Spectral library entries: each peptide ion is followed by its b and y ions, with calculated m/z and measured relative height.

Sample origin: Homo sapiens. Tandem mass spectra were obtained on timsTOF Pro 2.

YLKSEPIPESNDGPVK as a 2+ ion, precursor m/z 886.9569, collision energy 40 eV
246.181 ... 354 y2, 277.155 ... 392 b2
400.255 ... 576 y4, 405.250 ... 430 b3
492.282 ... 399 b4, 515.282 ... 158 y5
621.324 ... 778 b5, 629.325 ... 63 y6
716.357 ... 392 y7, 718.377 ... 304 b6
831.461 ... 614 b7, 928.514 ... 139 b8
942.453 ... 905 y9, 1057.556 ... 316 b9
1152.589 ... 1000 y11, 1281.632 ... 127 y12
1368.664 ... 234 y13, 1373.658 ... 152 b12
1496.759 ... 127 y14, 1626.801 ... 209 b15

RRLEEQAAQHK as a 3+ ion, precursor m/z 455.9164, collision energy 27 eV
342.693 ... 602 b5^2, 406.722 ... 398 b6^2
442.241 ... 545 b7^2, 477.759 ... 568 b8^2
483.267 ... 580 y4, 541.789 ... 636 b9^2
554.305 ... 318 y5, 610.318 ... 1000 b10^2
684.379 ... 534 b5

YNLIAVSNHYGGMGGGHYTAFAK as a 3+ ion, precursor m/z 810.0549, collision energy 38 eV
278.114 ... 1000 b2, 365.218 ... 328 y3
391.198 ... 581 b3, 436.255 ... 151 y4
504.282 ... 54 b4, 504.749 ... 118 y10^2
537.303 ... 172 y5, 570.269 ... 194 y11^2
575.319 ... 317 b5, 627.290 ... 274 y13^2
674.387 ... 140 b6, 700.366 ... 118 y6
739.348 ... 376 b14^2, 777.351 ... 210 y15^2
875.462 ... 188 b8, 877.889 ... 376 y17^2
894.447 ... 113 y8, 927.423 ... 134 y18^2
946.431 ... 575 b18^2, 962.942 ... 253 y19^2
1008.490 ... 489 y10, 1019.484 ... 183 y20^2
1076.026 ... 226 y21^2, 1106.007 ... 409 b21^2
1133.047 ... 204 y22^2, 1196.552 ... 210 y12
1253.573 ... 210 y13, 1289.627 ... 220 b12
1416.636 ... 339 y14, 1420.668 ... 59 b13

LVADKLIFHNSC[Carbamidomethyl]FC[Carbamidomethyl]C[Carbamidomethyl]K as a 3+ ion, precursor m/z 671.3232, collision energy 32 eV
307.143 ... 889 y2, 387.640 ... 130 y5^2
467.174 ... 130 y3, 519.311 ... 704 b9^2
527.319 ... 204 b5, 556.707 ... 769 y8^2
614.242 ... 1000 y4, 640.403 ... 389 b6
686.783 ... 472 y10^2, 743.325 ... 491 y11^2
753.487 ... 194 b7, 774.273 ... 509 y5
807.373 ... 120 y12^2, 861.305 ... 120 y6
864.886 ... 241 y13^2, 900.405 ... 269 y14^2
900.555 ... 491 b8, 949.939 ... 398 y15^2
975.348 ... 93 y7, 1112.407 ... 621 y8
1372.560 ... 370 y10

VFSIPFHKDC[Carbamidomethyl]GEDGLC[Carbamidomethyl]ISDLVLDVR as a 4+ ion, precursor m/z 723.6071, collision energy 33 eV
247.144 ... 395 b2, 274.187 ... 558 y2
334.176 ... 82 b3, 357.729 ... 313 y6^2
389.214 ... 871 y3, 447.260 ... 224 b4
502.298 ... 585 y4, 595.316 ... 680 y10^2
601.367 ... 564 y5, 691.381 ... 75 b6
709.332 ... 136 b12^2, 714.451 ... 286 y6
766.846 ... 646 b13^2, 795.356 ... 177 b14^2
829.478 ... 449 y7, 851.898 ... 340 b15^2
916.510 ... 1000 y8, 931.914 ... 483 b16^2
956.535 ... 75 b8, 1029.594 ... 156 y9
1031.972 ... 184 b18^2, 1071.562 ... 68 b9
1089.485 ... 524 b19^2, 1174.554 ... 68 y20^2
1189.625 ... 82 y10, 1223.080 ... 75 y21^2
1231.593 ... 224 b10

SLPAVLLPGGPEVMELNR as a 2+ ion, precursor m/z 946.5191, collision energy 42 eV
289.162 ... 411 y2, 298.176 ... 319 b3
369.213 ... 644 b4, 402.246 ... 129 y3
468.282 ... 577 b5, 531.289 ... 153 y4
581.366 ... 1000 b6, 662.329 ... 129 y5
694.450 ... 380 b7, 761.397 ... 147 y6
791.503 ... 276 b8, 987.493 ... 160 y8
1044.514 ... 68 y9, 1101.536 ... 135 y10
1198.589 ... 448 y11, 1311.673 ... 466 y12
1361.750 ... 233 b14, 1424.757 ... 264 y13
1523.825 ... 61 y14

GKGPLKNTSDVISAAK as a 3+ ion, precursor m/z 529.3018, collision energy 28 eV
218.150 ... 1000 y2, 289.187 ... 500 y3
376.219 ... 382 y4, 453.282 ... 109 b5
489.303 ... 382 y5, 499.767 ... 227 b10^2
567.312 ... 373 y11^2, 581.377 ... 245 b6
588.372 ... 427 y6, 672.380 ... 818 y13^2
700.891 ... 618 y14^2, 703.398 ... 945 y7
790.430 ... 727 y8, 891.478 ... 91 y9
998.527 ... 264 b10, 1005.521 ... 91 y10
1097.595 ... 255 b11, 1133.616 ... 91 y11

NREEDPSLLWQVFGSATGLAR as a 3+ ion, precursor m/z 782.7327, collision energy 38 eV
416.262 ... 292 y4, 517.309 ... 60 y5
527.762 ... 530 b9^2, 529.237 ... 238 b4
588.346 ... 256 y6, 620.801 ... 65 b10^2
644.263 ... 643 b5, 675.378 ... 536 y7
684.831 ... 482 b11^2, 732.400 ... 542 y8
734.365 ... 262 b12^2, 828.348 ... 268 b7
879.468 ... 625 y9, 941.432 ... 440 b8
978.537 ... 1000 y10, 1038.523 ... 65 y19^2
1054.516 ... 149 b9, 1106.595 ... 60 y11
1240.596 ... 143 b10, 1292.675 ... 77 y12
1467.723 ... 60 b12

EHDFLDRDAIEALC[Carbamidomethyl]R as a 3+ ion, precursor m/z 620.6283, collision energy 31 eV
267.109 ... 557 b2, 448.234 ... 957 y3
514.725 ... 971 b8^2, 519.271 ... 314 y4
552.285 ... 743 y9^2, 606.786 ... 157 b10^2
609.798 ... 943 y10^2, 648.313 ... 643 y5
666.340 ... 1000 y11^2, 671.307 ... 800 b11^2
706.826 ... 586 b12^2, 739.875 ... 371 y12^2
761.397 ... 314 y6, 797.388 ... 857 y13^2
832.435 ... 357 y7, 1028.443 ... 457 b8
1103.563 ... 171 y9, 1212.564 ... 872 b10